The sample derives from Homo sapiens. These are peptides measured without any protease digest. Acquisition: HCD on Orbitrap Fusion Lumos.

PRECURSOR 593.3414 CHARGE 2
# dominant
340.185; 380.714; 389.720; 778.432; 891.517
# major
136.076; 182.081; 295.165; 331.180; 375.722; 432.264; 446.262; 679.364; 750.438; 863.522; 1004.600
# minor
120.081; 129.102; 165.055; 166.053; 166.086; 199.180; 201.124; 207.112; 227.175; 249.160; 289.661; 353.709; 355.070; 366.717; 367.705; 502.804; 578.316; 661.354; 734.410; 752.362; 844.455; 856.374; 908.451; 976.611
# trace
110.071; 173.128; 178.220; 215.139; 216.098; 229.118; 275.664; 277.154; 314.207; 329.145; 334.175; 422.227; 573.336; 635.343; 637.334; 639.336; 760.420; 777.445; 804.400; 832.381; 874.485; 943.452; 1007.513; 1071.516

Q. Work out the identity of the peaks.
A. 182.08 (y1 +Y) | 295.17 (y2 +L) | 422.23 (b3 +RQH) | 578.32 (b5 +GV) | 289.66 (b5^2) | 679.36 (b6 +T) | 340.19 (b6^2) | 778.43 (b7 +V) | 389.72 (b7^2) | 891.52 (b8 +I) | 446.26 (b8^2) | 1004.60 (b9 +L) | 502.80 (b9^2) | 277.15 (y2-18) | 661.35 (b6-18) | 331.18 (b6-18^2) | 760.42 (b7-18) | 380.71 (b7-18^2) | 874.49 (b8-17) | 750.44 (a7) | 863.52 (a8) | 976.61 (a9) | 173.13 (VT-28 internal) | 199.18 (IL-28 internal) | 201.12 (VT internal) | 227.18 (IL internal) | 314.21 (TVI internal) | 110.07 (imm H) | 136.08 (imm Y)

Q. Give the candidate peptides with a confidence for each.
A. RQHGVTVILY
Confidence in the match: very strong

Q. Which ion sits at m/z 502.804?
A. m/z 502.804: b9^2, the first 9 residues (RQHGVTVIL), charge 2+.

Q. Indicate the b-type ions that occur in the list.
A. b3, b5, b6, b7, b8 and b9.

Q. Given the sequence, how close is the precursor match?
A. Theoretical m/z = 593.3406, thus error = +1.4 ppm.